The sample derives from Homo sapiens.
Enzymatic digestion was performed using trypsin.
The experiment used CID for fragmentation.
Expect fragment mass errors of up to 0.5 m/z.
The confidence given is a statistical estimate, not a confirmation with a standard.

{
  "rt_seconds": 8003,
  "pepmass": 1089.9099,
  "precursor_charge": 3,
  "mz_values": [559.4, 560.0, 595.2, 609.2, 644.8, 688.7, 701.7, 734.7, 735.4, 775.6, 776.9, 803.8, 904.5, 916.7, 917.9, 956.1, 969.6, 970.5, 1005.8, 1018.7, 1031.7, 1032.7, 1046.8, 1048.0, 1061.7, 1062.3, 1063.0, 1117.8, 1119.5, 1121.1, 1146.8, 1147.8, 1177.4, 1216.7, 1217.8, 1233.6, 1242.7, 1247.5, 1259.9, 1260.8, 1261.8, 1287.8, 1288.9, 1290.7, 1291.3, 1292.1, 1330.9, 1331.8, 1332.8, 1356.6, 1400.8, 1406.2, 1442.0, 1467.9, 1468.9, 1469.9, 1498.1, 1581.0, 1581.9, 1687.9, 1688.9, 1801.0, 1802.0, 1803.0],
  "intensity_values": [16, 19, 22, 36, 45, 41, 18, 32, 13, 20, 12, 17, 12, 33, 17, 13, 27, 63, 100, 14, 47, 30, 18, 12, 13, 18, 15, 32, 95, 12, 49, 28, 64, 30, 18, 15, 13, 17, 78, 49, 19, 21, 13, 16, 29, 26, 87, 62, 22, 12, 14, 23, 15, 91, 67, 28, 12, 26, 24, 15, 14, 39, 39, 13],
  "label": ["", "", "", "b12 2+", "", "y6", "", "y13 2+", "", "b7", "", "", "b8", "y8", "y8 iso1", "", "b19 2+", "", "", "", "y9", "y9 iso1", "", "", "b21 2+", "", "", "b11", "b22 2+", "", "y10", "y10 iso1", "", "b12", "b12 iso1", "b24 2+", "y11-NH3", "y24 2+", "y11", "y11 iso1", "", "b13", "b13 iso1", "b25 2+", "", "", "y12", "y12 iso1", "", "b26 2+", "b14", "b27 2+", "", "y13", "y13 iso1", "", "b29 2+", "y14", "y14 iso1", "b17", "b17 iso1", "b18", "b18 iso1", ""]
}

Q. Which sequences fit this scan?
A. VFAARDDEAAAVALSSLIHALDDLDMVAIVR
Match confidence: very strong

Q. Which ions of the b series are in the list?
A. b7, b8, b11, b12, b13, b14, b17, b18, b19, b21, b22, b24, b25, b26, b27 and b29.